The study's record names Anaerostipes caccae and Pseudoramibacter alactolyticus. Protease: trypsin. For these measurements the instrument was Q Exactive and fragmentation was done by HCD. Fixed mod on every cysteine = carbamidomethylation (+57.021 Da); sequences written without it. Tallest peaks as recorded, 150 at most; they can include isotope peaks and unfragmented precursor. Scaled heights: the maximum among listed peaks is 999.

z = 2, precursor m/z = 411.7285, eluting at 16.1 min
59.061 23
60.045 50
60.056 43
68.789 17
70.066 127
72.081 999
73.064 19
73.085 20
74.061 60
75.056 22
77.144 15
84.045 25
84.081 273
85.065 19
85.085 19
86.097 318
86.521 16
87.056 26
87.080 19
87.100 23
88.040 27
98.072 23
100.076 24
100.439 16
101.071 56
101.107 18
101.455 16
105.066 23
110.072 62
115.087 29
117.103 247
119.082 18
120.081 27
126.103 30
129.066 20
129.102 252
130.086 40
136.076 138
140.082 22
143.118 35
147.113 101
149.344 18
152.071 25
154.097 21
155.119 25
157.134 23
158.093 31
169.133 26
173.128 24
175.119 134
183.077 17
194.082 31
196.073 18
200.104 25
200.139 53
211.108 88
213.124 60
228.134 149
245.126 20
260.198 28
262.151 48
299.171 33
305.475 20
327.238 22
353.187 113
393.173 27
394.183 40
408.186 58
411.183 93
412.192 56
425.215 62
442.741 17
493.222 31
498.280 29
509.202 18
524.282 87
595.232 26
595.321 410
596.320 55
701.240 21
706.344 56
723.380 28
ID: VQAVYSR (confident, 99%)
Calculated mass: 821.4396 Da; Matched intensity: 49%; Bonds covered: 6 of 6; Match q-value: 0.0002; From protein: Oxidoreductase, NAD-binding domain protein (ANACAC_01619, B0MDH6); Measured neutral mass: 821.442 Da; Residues the ladder does not order: none
Labelled peaks:
60.05	imm S
72.08	imm V
73.09	imm V 13C
84.05	imm Q-NH3
101.07	imm Q
136.08	imm Y
158.09	y(1)-NH3
175.12	y(1)
200.10	internal QA
200.14	a(2)
211.11	b(2)-NH3
228.13	b(2)
245.13	y(2)-NH3
262.15	y(2)
299.17	b(3)
353.19	y(6)-H2O²⁺
408.19	y(3)-NH3
425.22	y(3)
524.28	y(4)
595.32	y(5)
596.32	y(5) 13C
723.38	y(6)